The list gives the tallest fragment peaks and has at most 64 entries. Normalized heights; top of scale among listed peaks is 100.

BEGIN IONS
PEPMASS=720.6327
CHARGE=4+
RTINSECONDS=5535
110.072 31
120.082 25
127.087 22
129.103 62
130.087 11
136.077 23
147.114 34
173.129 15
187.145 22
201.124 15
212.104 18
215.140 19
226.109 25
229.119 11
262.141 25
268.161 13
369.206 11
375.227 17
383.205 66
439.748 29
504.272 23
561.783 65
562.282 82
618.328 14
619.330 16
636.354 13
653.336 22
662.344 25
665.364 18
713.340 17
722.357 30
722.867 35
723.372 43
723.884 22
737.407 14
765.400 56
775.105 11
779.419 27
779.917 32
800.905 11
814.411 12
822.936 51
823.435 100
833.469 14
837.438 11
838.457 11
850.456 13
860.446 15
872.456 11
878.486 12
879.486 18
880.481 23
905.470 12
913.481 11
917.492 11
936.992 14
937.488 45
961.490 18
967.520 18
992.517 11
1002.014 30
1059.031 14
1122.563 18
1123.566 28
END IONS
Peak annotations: 147.114 y1, 262.141 y2, 375.227 y3, 860.446 y9, 665.364 y13++, 722.867 y14++, 779.419 y15++, 822.936 y16++, 879.486 y17++, 936.992 y18++, 268.161 b4++, 636.354 b5, 765.400 b6, 383.205 b6++, 878.486 b7, 439.748 b7++, 504.272 b8++, 1122.563 b9, 561.783 b9++, 618.328 b10++, 129.103 y1-H2O, 130.087 y1-NH3, 913.481 y10-H2O, 814.411 y16-NH3++, 992.517 y19-H2O++, 619.330 b5-NH3, 653.336 b11-NH3++, 823.435 b14-H2O++, 1002.014 b17-NH3++, 1059.031 b18-NH3++, 737.407 a6, 173.129 internal-LS-CO, 201.124 internal-LS, 229.119 internal-DL, 110.072 H immonium, 562.282 b9++ 13C, 723.372 y14++ 13C, 779.917 y15++ 13C
Rank 1: HRLQTEIEDLSIDLERANSAAAALDK, 99%
Calculated monoisotopic mass: 2878.4785 Da | Explained intensity: 69% | Residues the ladder does not order: H1-Q4, L14-A17, N18-A23

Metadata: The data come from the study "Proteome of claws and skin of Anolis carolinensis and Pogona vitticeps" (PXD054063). Species in the dataset: Anolis carolinensis and Pogona vitticeps. Peptides were generated by digestion with trypsin. Data were collected with HCD fragmentation on Orbitrap Exploris 480.